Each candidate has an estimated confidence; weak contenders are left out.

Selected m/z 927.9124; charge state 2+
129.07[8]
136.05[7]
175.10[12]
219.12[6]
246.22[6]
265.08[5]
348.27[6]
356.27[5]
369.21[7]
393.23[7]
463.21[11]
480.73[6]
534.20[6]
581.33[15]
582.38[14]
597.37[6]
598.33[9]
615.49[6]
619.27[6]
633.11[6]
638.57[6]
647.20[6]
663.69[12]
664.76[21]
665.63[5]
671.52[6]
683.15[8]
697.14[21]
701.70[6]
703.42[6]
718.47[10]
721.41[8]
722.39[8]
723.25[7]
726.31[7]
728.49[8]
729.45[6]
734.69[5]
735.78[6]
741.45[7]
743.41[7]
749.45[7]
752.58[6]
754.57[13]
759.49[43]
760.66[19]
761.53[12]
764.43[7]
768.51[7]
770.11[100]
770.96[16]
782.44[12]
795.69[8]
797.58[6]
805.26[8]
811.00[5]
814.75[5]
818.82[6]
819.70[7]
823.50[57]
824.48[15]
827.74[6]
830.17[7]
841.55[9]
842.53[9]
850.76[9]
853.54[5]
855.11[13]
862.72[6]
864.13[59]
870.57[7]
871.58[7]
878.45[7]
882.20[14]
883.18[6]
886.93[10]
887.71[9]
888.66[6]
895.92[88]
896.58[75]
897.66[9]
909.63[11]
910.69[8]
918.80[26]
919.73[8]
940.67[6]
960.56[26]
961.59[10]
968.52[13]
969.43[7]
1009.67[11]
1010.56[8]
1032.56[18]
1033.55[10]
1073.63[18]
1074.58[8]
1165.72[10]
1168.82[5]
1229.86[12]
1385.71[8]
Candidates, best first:
1. M(+15.99)AEDYGVLHPEGM(+15.99)AFR: 0.99
Modified residues: oxidation on M1 and oxidation on M13; Theoretical neutral mass: 1853.8077 Da; Bond coverage: 11 of 15; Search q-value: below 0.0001; Protein's organism: Toxoplasma gondii; Observed mass: 1853.810 Da; Residues the ladder does not order: M1-A2, G6-V7, G12-M13, A14-F15
Fragment annotation: y(1) at 175.10; b(2) at 219.12; b(3) at 348.27; y(3) at 393.23; b(4) at 463.21; y(5) at 597.37; a(5) at 598.33; y(11)++ at 615.49; y(12)++ at 697.14; y(6) at 726.31; y(13)++ at 754.57; b(7)-H2O at 764.43; b(7) at 782.44; y(7) at 823.50; y(7) 13C at 824.48; y(8) at 960.56; y(8) 13C at 961.59; b(9) at 1032.56; b(9) 13C at 1033.55; y(9) at 1073.63; y(9) 13C at 1074.58

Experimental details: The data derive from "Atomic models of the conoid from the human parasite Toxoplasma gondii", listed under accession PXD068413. The biological material was derived from Toxoplasma gondii. Enzymatic digestion was performed using trypsin. Mass spectrometer used: Orbitrap Eclipse. MS2 resolution: low (0.5 m/z tolerance).